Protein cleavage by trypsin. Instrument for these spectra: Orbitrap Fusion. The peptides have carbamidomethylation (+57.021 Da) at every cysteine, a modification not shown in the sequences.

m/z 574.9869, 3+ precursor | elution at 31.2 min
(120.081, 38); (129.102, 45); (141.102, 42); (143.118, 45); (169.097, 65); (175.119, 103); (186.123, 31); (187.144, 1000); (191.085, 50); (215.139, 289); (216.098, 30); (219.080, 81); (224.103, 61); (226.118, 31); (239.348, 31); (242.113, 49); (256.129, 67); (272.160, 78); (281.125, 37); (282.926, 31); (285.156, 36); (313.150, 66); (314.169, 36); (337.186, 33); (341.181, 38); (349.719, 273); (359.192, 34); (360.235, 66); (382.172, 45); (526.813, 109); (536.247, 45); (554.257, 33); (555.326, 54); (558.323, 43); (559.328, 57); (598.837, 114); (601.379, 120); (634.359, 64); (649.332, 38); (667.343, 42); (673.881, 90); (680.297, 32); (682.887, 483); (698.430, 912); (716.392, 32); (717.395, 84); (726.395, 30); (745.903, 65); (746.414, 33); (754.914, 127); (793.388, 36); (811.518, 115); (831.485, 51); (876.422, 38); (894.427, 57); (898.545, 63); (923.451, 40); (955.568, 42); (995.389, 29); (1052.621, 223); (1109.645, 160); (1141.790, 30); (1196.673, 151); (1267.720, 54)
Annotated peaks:
* 175.12 = y1+ +R
* 360.24 = y3+ +GK
* 601.38 = y6+ +GAI
* 698.43 = y7+ +P
* 349.72 = y7++
* 811.52 = y8+ +L
* 898.55 = y9+ +S
* 955.57 = y10+ +G
* 1052.62 = y11+ +P
* 526.81 = y11++
* 1109.65 = y12+ +G
* 555.33 = y12++
* 1196.67 = y13+ +S
* 598.84 = y13++
* 1267.72 = y14+ +A
* 634.36 = y14++
* 682.89 = y15++ +P
* 726.40 = y16++ +S
* 754.91 = y17++ +G
* 215.14 = b2+ +TL
* 272.16 = b3+ +G
* 359.19 = b4+ +S
* 673.88 = y15-H2O++
* 717.40 = y16-H2O++
* 745.90 = y17-H2O++
* 341.18 = b4-H2O+
* 894.43 = b11-H2O+
* 187.14 = a2+
* 141.10 = PA-CO internal
* 169.10 = PA internal
* 186.12 = GK internal
* 216.10 = ASG internal
* 224.10 = GSP-H2O internal
* 226.12 = PGA internal
* 242.11 = GSP internal
* 256.13 = SPA internal
* 313.15 = GSPA internal
Best hit: TLGSPASGPGSLPGAIGKR
Estimated probability: 0.99
Alternative assignments: none in contention
Bond coverage: 14 of 18
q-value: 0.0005
Measured neutral mass: 1721.939 Da
Order not fixed by the main ion series: T1-L2, G14-I16, G17-K18